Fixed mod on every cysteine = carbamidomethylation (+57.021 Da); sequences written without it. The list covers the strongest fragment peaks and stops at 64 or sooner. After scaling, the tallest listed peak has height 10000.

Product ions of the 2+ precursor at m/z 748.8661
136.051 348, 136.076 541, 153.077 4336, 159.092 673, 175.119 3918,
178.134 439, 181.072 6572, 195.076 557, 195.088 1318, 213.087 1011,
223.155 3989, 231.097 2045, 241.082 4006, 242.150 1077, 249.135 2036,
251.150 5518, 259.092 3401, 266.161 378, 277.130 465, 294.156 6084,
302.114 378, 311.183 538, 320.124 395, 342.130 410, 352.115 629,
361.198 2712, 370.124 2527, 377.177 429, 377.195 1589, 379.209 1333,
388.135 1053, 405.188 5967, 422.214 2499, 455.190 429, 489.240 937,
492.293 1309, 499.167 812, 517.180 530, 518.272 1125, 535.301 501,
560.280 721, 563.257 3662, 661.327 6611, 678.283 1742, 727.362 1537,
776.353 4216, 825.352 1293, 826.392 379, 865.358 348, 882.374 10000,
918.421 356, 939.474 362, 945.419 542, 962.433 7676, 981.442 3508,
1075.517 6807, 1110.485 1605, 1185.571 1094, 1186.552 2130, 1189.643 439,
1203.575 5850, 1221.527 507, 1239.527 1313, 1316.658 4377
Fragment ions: {"y8": 962.43, "y9": 1075.52, "y6": 661.33, "b1": 181.07, "b2": 294.16, "b3-NH3": 405.19, "y10": 1203.58, "y11": 1316.66, "a1": 153.08, "y7": 776.35, "y1": 175.12, "b3": 422.21, "y10-NH3": 1186.55, "b4-NH3": 518.27, "y10-H2O": 1185.57, "internal LQ": 242.15, "y4": 489.24, "y5": 560.28, "imm(W)": 159.09, "b4": 535.30, "internal WD": 302.11, "a2": 266.16}
Best candidate: (+43.01)-HLQLWDTAGQER - 99%
Modified residues: carbamylation on the N-terminus
Theoretical neutral mass: 1495.7168 Da
Error: +0.6 ppm
Intensity explained: 52%
Order not shown by the fragments: G9-E11

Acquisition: Sample organism: Homo sapiens. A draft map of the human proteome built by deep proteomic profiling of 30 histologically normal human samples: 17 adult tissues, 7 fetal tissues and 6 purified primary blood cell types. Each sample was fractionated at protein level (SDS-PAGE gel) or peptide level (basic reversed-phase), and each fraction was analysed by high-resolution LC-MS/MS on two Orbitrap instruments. The fragments were produced by HCD.